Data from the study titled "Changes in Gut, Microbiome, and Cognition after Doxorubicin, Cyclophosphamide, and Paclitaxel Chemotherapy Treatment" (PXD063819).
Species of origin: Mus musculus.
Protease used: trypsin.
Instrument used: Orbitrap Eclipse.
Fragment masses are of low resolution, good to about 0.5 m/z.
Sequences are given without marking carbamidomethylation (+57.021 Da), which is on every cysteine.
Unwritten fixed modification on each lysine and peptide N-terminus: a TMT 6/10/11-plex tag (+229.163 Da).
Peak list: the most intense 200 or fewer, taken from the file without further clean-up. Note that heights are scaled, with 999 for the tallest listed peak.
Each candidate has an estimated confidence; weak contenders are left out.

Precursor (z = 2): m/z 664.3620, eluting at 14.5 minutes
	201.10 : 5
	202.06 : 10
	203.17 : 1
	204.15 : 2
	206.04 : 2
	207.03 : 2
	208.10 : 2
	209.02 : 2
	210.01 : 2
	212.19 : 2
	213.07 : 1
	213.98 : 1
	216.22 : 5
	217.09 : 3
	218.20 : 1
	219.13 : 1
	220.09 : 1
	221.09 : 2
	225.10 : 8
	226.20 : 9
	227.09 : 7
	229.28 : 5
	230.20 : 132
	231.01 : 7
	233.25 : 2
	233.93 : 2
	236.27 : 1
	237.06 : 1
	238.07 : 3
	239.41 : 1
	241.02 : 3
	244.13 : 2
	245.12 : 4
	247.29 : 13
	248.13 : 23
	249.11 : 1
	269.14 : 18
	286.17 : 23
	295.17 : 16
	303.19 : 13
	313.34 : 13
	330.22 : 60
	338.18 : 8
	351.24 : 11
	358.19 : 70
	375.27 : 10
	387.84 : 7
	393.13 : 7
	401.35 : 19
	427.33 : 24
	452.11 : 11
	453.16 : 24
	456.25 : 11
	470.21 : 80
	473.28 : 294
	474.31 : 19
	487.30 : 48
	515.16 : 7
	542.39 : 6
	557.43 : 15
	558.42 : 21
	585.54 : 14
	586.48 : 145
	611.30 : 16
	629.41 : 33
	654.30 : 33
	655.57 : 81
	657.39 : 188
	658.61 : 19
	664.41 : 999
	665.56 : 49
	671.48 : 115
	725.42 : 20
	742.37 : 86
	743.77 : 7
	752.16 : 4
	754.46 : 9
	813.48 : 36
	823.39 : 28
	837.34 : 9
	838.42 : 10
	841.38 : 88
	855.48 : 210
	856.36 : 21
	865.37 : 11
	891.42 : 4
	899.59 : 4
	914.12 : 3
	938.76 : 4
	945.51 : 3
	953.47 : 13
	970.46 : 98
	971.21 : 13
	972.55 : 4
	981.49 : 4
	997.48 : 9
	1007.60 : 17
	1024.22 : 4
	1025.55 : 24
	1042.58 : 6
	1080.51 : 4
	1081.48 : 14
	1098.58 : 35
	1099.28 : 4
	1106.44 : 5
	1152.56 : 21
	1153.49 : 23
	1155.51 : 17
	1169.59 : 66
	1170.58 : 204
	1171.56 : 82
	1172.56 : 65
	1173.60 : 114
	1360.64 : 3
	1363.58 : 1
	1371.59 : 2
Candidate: QDIAPSPSQR
Conf.: 99%
Mods: only the fixed ones | Intensity explained: 46% | Order not shown by the fragments: P7-S8
Fragment ions:
- 303.19: y2
- 487.30: y4
- 671.48: y6
- 742.37: y7
- 855.48: y8
- 970.46: y9
- 358.19: b1
- 473.28: b2
- 586.48: b3
- 657.39: b4
- 754.46: b5
- 841.38: b6
- 1025.55: b8
- 1153.49: b9
- 286.17: y2-NH3
- 470.21: y4-NH3
- 654.30: y6-NH3
- 725.42: y7-NH3
- 838.42: y8-NH3
- 953.47: y9-NH3
- 456.25: b2-NH3
- 823.39: b6-H2O
- 1007.60: b8-H2O
- 330.22: a1
- 558.42: a3
- 629.41: a4
- 813.48: a6
- 655.57: p-H2O^2
- 474.31: b2+i
- 856.36: y8+i